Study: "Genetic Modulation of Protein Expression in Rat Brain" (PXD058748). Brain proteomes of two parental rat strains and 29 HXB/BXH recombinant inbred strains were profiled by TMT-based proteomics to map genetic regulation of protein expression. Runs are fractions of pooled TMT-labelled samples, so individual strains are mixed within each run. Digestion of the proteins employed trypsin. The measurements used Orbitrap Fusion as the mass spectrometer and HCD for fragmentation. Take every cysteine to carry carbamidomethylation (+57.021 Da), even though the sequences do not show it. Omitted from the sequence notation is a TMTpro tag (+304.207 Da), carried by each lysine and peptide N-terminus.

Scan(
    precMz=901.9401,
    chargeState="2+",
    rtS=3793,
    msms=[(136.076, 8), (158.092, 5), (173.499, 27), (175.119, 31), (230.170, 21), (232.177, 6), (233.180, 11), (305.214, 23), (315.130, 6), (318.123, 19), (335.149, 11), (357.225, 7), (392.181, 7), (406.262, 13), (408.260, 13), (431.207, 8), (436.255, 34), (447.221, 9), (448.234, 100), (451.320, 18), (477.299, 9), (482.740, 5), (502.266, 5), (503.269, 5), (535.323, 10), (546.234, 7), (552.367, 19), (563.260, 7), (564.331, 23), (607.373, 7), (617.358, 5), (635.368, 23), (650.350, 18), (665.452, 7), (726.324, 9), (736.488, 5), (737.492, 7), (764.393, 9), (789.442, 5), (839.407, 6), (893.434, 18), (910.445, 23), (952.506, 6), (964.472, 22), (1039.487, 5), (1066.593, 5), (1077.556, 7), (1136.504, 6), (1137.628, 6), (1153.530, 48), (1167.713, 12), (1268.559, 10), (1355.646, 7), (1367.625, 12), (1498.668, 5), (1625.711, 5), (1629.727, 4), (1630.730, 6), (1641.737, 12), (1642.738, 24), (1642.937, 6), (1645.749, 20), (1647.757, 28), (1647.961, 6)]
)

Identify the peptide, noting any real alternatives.
MVDNEAIYDICR
Est. probability: 0.99
Other contenders: none

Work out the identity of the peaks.
y1 = 175.119, y2 = 335.149, y3 = 448.234, y4 = 563.260, y5 = 726.324, y6 = 839.407, y7 = 910.445, y8 = 1039.487, y9 = 1153.530, y10 = 1268.559, y11 = 1367.625, b1 = 436.255, b2 = 535.323, b3 = 650.350, b4 = 764.393, b5 = 893.434, b6 = 964.472, b7 = 1077.556, b9 = 1355.646, y1-17 = 158.092, y2-17 = 318.123, y3-17 = 431.207, y4-17 = 546.234, y9-17 = 1136.504, a1 = 408.260, NEA internal = 315.130, IYD internal = 392.181, imm(Y) = 136.076, whole tag = 305.214